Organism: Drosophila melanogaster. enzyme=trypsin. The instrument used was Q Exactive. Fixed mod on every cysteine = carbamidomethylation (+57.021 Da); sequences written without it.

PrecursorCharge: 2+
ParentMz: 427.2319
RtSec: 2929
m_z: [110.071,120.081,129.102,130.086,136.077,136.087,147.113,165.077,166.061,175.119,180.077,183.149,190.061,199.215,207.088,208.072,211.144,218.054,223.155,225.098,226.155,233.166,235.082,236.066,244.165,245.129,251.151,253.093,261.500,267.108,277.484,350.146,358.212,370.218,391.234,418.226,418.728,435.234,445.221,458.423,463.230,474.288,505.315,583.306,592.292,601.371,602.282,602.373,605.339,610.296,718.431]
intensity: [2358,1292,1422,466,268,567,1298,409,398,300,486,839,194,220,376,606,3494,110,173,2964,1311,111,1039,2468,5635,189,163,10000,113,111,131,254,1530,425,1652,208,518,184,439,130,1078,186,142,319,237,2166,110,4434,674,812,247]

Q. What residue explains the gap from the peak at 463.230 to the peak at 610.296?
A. Gap of 147.066 observed, consistent with residue mass 147.068 for phenylalanine (F).

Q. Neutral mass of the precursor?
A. It comes to 852.449 Da, via (m/z − 1.00728) × 2.

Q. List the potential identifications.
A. DHPLFPK
Assignment confidence: almost certain

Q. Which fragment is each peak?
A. b2 = 253.093 | y2 = 244.165 | PL internal = 211.144 | a2 = 225.098 | imm(H) = 110.071 | y5 = 601.371 | y3 = 391.234 | PLF internal = 358.212 | y1-H2O = 129.102 | y2-H2O = 226.155 | y1 = 147.113 | imm(F) = 120.081 | b4 = 463.230 | b2-H2O = 235.082 | PL-CO internal = 183.149 | b5 = 610.296 | y1-NH3 = 130.086 | b4-H2O = 445.221 | b3 = 350.146 | b5-H2O = 592.292 | prec-H2O++ = 418.226 | FP internal = 245.129 | a4 = 435.234

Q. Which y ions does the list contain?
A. y1, y2, y3 and y5.

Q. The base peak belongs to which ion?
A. The ion at m/z 253.093 is b2, corresponding to the first 2 residues (DH), charge 1+.